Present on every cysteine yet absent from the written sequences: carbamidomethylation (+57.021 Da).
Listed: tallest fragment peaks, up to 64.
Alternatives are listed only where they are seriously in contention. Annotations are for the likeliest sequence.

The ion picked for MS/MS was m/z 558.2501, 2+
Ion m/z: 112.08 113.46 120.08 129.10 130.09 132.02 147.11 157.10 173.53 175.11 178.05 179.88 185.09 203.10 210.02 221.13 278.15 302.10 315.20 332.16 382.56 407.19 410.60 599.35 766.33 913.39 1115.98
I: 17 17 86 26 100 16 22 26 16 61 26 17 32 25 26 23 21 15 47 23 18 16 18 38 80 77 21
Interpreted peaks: 147.11 y1 +K, 278.15 y2 +M, 407.19 y3 +E, 766.33 y6 +TEE, 913.39 y7 +F, 203.10 b2 +TT, 129.10 y1-H2O, 130.09 y1-NH3, 185.09 b2-H2O, 332.16 b3-H2O, 175.11 a2, 120.08 imm F
Interpretation: TTFTEEEMK
Confidence: 0.99
Modifications: none | Chemical formula: C47H74N10O19S | Intensity explained: 63% | Measured neutral mass: 1114.486 Da | Residues the ladder does not order: T4-E6

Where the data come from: Enzymatic digestion was performed using trypsin. Note that the data were acquired on Q Exactive with HCD fragmentation.